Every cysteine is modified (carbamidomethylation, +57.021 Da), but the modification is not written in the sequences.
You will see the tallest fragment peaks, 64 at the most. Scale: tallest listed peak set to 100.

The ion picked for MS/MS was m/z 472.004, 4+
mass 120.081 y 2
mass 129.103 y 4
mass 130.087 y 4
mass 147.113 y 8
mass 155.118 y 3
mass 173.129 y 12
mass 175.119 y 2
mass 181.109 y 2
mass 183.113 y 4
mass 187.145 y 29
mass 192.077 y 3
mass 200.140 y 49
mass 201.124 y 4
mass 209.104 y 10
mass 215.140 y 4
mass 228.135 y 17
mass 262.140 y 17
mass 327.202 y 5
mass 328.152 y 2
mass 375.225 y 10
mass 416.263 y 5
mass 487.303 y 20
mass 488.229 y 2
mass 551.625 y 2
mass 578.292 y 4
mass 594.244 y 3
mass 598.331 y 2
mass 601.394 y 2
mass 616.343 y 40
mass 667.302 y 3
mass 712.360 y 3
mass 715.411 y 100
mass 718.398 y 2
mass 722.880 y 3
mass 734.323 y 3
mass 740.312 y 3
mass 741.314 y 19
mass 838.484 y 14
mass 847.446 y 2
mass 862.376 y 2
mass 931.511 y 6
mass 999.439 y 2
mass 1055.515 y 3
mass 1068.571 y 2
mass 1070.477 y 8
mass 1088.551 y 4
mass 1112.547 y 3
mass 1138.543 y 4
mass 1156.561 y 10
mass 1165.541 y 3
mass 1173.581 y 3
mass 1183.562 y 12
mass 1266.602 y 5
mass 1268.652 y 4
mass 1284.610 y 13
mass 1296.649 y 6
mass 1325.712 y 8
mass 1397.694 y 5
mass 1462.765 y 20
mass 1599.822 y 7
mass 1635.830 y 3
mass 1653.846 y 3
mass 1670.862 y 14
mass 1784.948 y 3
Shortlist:
  TLAHHGLSHSDQLIIDK (secure)
Mods: none
Molecular formula: C82H133N25O26
Theoretical neutral mass: 1883.9854 Da
Intensity explained: 31%
Cleavages seen: 12 of 16
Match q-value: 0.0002
Measured neutral mass: 1883.987 Da
Labelled peaks: 147.113 -> y1, 262.140 -> y2, 375.225 -> y3, 601.394 -> y5, 931.511 -> y8, 1068.571 -> y9, 1325.712 -> y12, 1462.765 -> y13, 1599.822 -> y14, 1670.862 -> y15, 215.140 -> b2, 1156.561 -> b11, 1284.610 -> b12, 1397.694 -> b13, 129.103 -> y1-H2O, 130.087 -> y1-NH3, 722.880 -> y13-H2O 2+, 1653.846 -> y15-NH3, 1138.543 -> b11-H2O, 1266.602 -> b12-H2O, 187.145 -> a2

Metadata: The study's record names Spodoptera frugiperda and Trichoplusia ni. The sample: strain: High Five; material: cells; extract: tryptic peptides, high pH reversed-phase prefractionated; method: MaxQuant Andromeda peak list, HCD FTMS. Proteins were cut into peptides with trypsin. Note that fragments of known charge are reported as if singly charged.